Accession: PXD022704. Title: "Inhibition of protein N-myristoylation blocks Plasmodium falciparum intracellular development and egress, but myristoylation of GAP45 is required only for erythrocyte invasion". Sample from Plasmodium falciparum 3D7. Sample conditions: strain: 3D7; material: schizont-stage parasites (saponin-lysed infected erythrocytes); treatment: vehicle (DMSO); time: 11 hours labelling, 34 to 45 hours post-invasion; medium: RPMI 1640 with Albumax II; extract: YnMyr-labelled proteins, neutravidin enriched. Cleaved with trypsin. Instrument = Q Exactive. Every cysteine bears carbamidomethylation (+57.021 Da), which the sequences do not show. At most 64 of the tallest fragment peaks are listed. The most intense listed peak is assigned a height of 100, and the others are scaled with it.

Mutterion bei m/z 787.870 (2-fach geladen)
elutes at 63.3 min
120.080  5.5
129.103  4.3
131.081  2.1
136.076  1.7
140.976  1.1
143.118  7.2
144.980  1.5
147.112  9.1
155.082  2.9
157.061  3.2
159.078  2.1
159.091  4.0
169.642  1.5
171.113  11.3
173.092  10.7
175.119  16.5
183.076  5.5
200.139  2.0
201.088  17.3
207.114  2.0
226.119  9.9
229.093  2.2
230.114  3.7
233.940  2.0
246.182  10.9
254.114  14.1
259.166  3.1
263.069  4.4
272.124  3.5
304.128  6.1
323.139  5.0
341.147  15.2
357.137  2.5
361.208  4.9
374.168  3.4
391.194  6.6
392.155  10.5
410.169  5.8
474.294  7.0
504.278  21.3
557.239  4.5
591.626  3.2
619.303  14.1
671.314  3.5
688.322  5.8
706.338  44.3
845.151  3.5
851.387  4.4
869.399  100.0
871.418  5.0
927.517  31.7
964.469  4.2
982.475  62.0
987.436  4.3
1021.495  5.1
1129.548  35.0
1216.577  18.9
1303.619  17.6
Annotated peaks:
y1	175.119
y3	391.194
y4	504.278
y5	619.303
y8	982.475
y9	1129.548
y10	1216.577
y11	1303.619
b2	201.088
b3	272.124
b7	706.338
b8	869.399
y3-NH3	374.168
y8-H2O	964.469
b2-H2O	183.076
b3-H2O	254.114
b4-H2O	341.147
b7-H2O	688.322
b8-H2O	851.387
a2	173.092
internal AS-CO	131.081
internal AS	159.078
internal AAS	230.114
imm F	120.080
imm Y	136.076
Leading candidate: EAASSFLYSDLTDR 0.99
Formula: C68H103N17O26
Cleavages seen: 11 of 13
Source protein: Niemann-Pick type C1-related protein (NCR1, Q8I266)
Organism: Plasmodium falciparum